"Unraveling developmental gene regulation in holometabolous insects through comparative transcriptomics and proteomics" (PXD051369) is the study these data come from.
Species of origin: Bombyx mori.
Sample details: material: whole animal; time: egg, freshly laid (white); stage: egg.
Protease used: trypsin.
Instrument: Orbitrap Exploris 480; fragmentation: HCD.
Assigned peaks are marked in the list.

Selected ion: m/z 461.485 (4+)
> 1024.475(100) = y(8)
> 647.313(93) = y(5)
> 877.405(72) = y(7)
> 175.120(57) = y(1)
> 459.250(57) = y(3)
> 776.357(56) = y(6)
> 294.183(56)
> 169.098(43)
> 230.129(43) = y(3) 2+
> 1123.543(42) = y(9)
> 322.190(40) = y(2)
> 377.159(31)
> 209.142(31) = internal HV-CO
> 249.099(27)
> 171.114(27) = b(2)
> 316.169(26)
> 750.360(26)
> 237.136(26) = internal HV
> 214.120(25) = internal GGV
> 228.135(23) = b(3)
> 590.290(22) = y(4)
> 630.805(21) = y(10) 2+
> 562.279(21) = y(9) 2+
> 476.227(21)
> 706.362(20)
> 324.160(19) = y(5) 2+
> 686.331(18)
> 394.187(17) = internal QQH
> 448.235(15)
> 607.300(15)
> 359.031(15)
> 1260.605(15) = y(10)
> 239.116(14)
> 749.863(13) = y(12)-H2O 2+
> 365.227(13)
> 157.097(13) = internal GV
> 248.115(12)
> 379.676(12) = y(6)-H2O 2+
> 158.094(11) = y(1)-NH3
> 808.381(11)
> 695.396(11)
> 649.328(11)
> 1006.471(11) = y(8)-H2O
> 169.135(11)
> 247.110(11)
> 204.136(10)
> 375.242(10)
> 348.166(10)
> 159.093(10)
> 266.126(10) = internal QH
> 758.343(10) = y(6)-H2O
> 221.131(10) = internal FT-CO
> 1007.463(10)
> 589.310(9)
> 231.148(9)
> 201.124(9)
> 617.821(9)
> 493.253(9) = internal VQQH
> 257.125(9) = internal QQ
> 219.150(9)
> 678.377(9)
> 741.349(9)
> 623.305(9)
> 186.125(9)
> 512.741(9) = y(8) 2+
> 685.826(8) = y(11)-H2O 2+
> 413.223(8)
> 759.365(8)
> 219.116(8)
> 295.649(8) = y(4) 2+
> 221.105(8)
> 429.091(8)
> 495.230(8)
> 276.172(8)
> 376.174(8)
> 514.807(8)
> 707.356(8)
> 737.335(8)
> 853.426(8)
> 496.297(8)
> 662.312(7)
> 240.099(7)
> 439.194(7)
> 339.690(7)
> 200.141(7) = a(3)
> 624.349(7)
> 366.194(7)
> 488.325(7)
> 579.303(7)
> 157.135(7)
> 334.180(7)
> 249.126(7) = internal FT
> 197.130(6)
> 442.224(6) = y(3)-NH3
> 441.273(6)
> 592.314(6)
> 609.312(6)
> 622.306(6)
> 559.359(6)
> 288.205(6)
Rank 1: IGGVQQHVFTEGMHFR, 99%
Mods: none | Elemental formula: C82H123N25O22S | Monoisotopic mass: 1841.8995 Da | From protein: Prohibitin (693108, Q2F5N1) | Protein positions: 57-72 | Precursor neutral mass: 1841.911 Da | Stretches of unproven order: I1-G2, V4-Q6